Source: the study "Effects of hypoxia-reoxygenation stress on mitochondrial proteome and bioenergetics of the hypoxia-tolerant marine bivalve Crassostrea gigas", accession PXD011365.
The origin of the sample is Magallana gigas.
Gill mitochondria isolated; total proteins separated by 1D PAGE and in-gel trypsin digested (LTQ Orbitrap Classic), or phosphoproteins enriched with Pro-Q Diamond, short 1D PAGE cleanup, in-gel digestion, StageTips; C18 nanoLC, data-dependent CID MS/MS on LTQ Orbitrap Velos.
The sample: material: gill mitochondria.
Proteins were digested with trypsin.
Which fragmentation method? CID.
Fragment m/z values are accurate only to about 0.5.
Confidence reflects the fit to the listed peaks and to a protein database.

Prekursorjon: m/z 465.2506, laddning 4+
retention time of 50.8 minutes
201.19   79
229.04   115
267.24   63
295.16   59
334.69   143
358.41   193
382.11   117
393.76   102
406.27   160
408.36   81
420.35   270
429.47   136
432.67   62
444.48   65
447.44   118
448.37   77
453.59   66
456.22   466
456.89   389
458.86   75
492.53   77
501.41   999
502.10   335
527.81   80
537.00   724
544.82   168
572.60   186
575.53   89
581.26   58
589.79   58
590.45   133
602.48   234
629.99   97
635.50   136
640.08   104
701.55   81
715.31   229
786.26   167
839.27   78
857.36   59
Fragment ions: 408.36 [y7++], 501.41 [y9++ +AD], 334.69 [y9+++], 537.00 [y10++ +A], 572.60 [y11++ +A], 382.11 [y11+++], 629.99 [y12++ +D], 544.82 [y15+++ +DEE], 715.31 [b6], 786.26 [b7 +A], 857.36 [b8 +A], 429.47 [b8++], 456.89 [y8-H2O++], 492.53 [y9-H2O++], 527.81 [y10-H2O++], 358.41 [y10+++ or b6++], 420.35 [b8-H2O++ or y12+++]
Leading candidate: LLDEEDAAADLEGIKKK, probable
Error: +0.1 ppm | Explained intensity: 59% | Bond coverage: 6 of 16 | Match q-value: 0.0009 | Precursor neutral mass: 1856.973 Da | Residues the ladder does not order: D3-E5, A9-D10, L11-K17